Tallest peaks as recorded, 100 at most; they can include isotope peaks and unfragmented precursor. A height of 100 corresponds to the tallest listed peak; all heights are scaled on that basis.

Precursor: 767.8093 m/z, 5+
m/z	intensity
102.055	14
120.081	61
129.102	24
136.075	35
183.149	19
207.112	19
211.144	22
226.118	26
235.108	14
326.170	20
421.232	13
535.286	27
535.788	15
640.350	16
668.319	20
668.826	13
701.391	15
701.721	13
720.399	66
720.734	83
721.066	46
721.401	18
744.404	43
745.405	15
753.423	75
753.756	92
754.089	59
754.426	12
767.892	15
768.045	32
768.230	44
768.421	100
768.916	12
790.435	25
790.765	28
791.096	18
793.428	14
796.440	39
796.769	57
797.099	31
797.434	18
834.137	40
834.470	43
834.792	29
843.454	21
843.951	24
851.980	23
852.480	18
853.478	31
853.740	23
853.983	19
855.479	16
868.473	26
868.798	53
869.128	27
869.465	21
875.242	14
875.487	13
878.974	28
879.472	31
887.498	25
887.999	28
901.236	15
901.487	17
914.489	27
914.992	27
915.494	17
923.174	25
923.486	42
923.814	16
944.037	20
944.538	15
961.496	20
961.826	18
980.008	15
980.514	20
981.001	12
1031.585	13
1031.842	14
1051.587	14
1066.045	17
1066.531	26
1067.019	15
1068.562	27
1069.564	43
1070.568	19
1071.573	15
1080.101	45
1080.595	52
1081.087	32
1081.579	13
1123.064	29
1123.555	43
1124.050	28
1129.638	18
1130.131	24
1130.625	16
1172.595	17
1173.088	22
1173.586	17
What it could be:
1) FSGNKPLPLDYCLEVGSQLAHALLYLHSKNLTHR, 0.99
Modifications: none | Theoretical neutral mass: 3834.0039 Da | Error: +1.6 ppm | Share of listed intensity explained: 60% | Backbone bonds with an ion: 16 of 33 | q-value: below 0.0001 | From protein: Serine/threonine protein kinase (Amuc_0078, B2ULD4) | Residues: 133-166 | Organism: Akkermansia muciniphila | Order not shown by the fragments: F1-S2, G3-L7, L9-D10, S17-Q18, H21-H27, S28-K29, N30-L31, T32-R34
Peak annotations: {"207.112": "y3++", "640.350": "y5", "855.479": "y7", "851.980": "y14++", "887.498": "y15++", "944.037": "y16++", "1051.587": "y18++", "701.391": "y18+++", "1080.101": "y19++", "720.399": "y19+++", "1129.638": "y20++", "753.423": "y20+++", "796.440": "y21+++", "834.137": "y22+++", "868.473": "y23+++", "235.108": "b2", "744.404": "b7", "421.232": "b8++", "1069.564": "b10", "535.286": "b10++", "668.319": "b12++", "843.454": "y14-NH3++", "878.974": "y15-NH3++", "183.149": "PL-CO internal", "211.144": "PL internal", "326.170": "PLD internal", "102.055": "imm E", "120.081": "imm F", "136.075": "imm Y", "535.788": "b10++ isotope", "668.826": "b12++ isotope", "701.721": "y18+++ isotope", "720.734": "y19+++ isotope", "721.066": "y19+++ 2nd isotope", "721.401": "y19+++ 3rd isotope", "745.405": "b7 isotope", "753.756": "y20+++ isotope", "754.089": "y20+++ 2nd isotope", "754.426": "y20+++ 3rd isotope", "796.769": "y21+++ isotope", "797.099": "y21+++ 2nd isotope", "797.434": "y21+++ 3rd isotope", "834.470": "y22+++ isotope", "843.951": "y14-NH3++ isotope", "852.480": "y14++ isotope", "879.472": "y15-NH3++ isotope", "887.999": "y15++ isotope", "944.538": "y16++ isotope", "1070.568": "b10 isotope", "1071.573": "b10 2nd isotope", "1080.595": "y19++ isotope", "1081.087": "y19++ 2nd isotope", "1081.579": "y19++ 3rd isotope", "1130.131": "y20++ isotope", "1130.625": "y20++ 2nd isotope"}

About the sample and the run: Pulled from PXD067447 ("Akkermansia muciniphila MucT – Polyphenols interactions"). The material is from Akkermansia muciniphila ATCC BAA-835. Conditions of this sample: strain: MucT (ATCC BAA-835); material: cells; medium: basal medium; treatment: vehicle control; time: 21 h. Proteins were digested with trypsin. Setup: Orbitrap Exploris 480, HCD.